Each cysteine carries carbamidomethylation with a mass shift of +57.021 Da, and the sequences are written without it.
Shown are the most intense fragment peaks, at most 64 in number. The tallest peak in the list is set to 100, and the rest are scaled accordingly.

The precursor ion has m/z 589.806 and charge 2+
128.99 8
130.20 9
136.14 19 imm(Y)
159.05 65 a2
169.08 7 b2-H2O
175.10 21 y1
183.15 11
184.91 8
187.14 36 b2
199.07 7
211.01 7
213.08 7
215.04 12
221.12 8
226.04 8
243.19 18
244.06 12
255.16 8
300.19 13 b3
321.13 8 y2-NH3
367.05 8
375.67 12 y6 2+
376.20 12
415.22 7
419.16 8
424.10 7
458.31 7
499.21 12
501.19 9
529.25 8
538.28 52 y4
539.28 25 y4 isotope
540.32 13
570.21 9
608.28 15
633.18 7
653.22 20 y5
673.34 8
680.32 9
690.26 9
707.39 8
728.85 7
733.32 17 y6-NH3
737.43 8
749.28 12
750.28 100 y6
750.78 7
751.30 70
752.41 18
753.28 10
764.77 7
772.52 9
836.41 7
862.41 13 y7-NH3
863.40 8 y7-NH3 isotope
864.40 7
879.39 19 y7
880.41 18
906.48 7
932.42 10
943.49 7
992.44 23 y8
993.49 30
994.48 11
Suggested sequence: SVLEPDSLYR
Confidence: near certain, 99%
Modified residues: none | From protein: SGNH hydrolase-type esterase domain-containing protein (Tery_4794, Q10VH9) | Species: Trichodesmium erythraeum | Precursor neutral mass: 1177.597 Da | Order not fixed by the main ion series: S1-V2, S7-Y9

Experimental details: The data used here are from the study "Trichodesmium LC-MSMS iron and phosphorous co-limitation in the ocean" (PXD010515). The biological source of the sample is Trichodesmium erythraeum IMS101. Experimental condition: strain: IMS101. Proteins were digested with trypsin. MS instrument: Orbitrap Fusion. Fragment m/z values are accurate only to about 0.5.